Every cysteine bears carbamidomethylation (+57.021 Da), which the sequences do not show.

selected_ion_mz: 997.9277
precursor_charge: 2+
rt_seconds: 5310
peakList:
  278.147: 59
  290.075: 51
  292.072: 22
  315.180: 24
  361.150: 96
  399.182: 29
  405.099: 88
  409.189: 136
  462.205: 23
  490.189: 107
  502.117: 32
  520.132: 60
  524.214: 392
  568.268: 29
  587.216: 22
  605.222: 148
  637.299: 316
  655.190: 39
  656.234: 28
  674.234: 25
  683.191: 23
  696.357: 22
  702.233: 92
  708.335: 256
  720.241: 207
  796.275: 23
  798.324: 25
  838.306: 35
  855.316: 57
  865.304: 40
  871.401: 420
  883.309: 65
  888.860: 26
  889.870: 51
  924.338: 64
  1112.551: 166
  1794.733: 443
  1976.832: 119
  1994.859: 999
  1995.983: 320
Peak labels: [(278.147, "y(2)+"), (361.150, "b(3)+"), (409.189, "y(3)+"), (490.189, "b(4)+"), (520.132, "CEDD internal"), (524.214, "y(4)+"), (568.268, "YLQY internal"), (587.216, "b(5)-H2O+"), (605.222, "b(5)+"), (637.299, "y(5)+"), (702.233, "b(6)-H2O+"), (708.335, "y(6)+"), (720.241, "b(6)+"), (855.316, "a(7)+"), (865.304, "b(7)-H2O+"), (871.401, "y(7)+"), (883.309, "b(7)+"), (888.860, "y(14)-H2O++"), (1112.551, "y(9)+"), (1794.733, "y(14)+")]
Possible peptides:
* SLCEDDYLQYALDMMK, confident
Modifications: only the fixed ones
Calculated monoisotopic mass: 1993.8471 Da
Intensity explained: 61%
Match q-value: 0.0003
Cleavage: one end was not made by the enzyme

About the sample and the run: The proteins were cleaved with trypsin.